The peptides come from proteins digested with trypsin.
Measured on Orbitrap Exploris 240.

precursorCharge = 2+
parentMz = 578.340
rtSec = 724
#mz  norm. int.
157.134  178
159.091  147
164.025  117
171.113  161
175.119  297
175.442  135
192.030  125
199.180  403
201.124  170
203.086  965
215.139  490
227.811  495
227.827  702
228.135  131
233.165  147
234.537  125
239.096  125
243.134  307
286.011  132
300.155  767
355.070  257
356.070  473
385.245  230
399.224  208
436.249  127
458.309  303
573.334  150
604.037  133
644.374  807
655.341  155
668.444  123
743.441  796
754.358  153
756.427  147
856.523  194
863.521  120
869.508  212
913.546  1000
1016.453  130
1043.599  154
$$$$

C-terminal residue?
Arginine, written R.

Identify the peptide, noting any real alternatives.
{"LEGLVADLVAR": "firm"}

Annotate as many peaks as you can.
[(913.55, "y9"), (644.37, "y6"), (743.44, "y7"), (300.16, "b3"), (215.14, "a2"), (243.13, "b2"), (458.31, "y4"), (175.12, "y1"), (399.22, "EGLV internal"), (856.52, "y8"), (171.11, "GL internal"), (573.33, "y5")]

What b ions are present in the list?
b2 and b3.

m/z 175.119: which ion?
At m/z 175.119 the ion is y1, which denotes the last residue (R), charge 1+.